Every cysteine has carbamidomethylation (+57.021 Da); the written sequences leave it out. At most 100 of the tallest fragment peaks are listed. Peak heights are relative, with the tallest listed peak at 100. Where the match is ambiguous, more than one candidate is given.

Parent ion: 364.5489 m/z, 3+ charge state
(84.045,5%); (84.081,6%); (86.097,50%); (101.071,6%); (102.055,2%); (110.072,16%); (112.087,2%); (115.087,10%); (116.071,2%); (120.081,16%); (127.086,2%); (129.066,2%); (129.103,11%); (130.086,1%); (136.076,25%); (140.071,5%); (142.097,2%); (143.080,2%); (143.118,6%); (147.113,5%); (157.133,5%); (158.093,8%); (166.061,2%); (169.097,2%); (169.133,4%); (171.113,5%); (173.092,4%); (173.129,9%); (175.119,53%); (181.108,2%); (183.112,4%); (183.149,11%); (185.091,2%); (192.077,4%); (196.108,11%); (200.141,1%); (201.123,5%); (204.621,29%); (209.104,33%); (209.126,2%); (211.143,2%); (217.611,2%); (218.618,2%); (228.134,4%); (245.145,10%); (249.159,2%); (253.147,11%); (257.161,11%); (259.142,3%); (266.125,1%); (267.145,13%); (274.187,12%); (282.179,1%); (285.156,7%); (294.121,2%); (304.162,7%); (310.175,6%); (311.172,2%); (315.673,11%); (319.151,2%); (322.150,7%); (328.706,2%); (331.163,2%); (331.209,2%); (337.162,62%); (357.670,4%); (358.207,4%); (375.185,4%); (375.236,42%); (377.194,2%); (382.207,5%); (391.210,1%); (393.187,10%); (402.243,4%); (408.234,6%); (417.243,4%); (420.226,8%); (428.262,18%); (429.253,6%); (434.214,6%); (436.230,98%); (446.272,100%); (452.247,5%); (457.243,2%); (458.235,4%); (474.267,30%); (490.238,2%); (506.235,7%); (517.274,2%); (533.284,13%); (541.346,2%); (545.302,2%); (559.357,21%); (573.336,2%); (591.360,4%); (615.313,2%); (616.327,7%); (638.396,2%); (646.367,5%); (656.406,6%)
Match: AHQVPLATVR, near certain
Modified residues: none
Monoisotopic mass: 1090.6247 Da
Explained intensity: 64%
Backbone bonds with an ion: 8 of 9
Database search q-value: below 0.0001
Source protein: Phosphoketolase (FRAAL3470, Q0RK45)
Organism: Frankia alni
Residues the ladder does not order: A1-H2
Matched peaks:
mz,ion
84.045,immonium Q-NH3
86.097,immonium L/I
101.071,immonium Q
110.072,immonium H
112.087,immonium R-NH3
158.093,y1-NH3
173.092,internal AT
173.129,internal TV-CO
175.119,y1
181.108,a2
183.112,internal TV-H2O
183.149,internal PL-CO
200.141,internal QV-CO
201.123,internal TV
209.104,b2
211.143,internal PL
218.618,b4 2+
228.134,internal QV
257.161,y2-NH3
266.125,internal HQ
267.145,b5 2+
274.187,y2
282.179,internal PLA
319.151,b3-H2O
328.706,y6 2+
337.162,b3
358.207,y3-NH3
375.236,y3
408.234,a4
428.262,y4-H2O
436.230,b4
446.272,y4
533.284,b5
541.346,y5-H2O
559.357,y5
638.396,y6-H2O
646.367,b6
656.406,y6
Probably mixed in: YKGAPVGLER (3+, m/z 363.87): y2 304.162, y3 417.243, b4 420.226, y4 474.267, b5 517.274, y5 573.336

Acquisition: Origin (species): Frankia alni ACN14a. Sample conditions: strain: ACN14a. Proteins were digested with trypsin. Acquired on Q Exactive.